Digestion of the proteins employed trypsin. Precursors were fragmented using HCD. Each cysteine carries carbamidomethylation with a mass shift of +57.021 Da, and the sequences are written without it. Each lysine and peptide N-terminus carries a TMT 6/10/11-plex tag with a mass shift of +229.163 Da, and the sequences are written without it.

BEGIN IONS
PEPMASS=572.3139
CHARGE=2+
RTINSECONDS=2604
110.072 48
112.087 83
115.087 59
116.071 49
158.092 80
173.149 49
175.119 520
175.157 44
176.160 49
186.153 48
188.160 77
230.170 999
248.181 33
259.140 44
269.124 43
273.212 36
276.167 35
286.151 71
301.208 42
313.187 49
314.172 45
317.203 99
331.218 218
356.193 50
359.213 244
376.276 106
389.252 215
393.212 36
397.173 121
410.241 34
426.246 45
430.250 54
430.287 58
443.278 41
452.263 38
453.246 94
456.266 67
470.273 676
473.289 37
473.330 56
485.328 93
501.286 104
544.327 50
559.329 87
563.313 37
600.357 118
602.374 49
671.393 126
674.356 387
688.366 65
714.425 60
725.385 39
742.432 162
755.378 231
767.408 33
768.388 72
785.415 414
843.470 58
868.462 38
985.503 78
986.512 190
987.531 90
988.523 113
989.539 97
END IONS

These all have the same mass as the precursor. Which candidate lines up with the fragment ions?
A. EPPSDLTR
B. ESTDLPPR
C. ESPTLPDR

Which one? A, EPPSDLTR. Matched fragment ions of the b and y series: 10 for A, 4 for B and 4 for C.

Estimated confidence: confident
Interpreted peaks: y1 175.119; y2 276.167; y3 389.252; y6 688.366; y7 785.415; y7++ 393.212; b1 359.213; b2 456.266; b5 755.378; b6 868.462; y1-NH3 158.092; y2-NH3 259.140; y7-H2O 767.408; y7-NH3 768.388; a1 331.218; p-H2O++ 563.313; internal-PPSD 397.173; immonium R-NH3 112.087; whole tag 230.170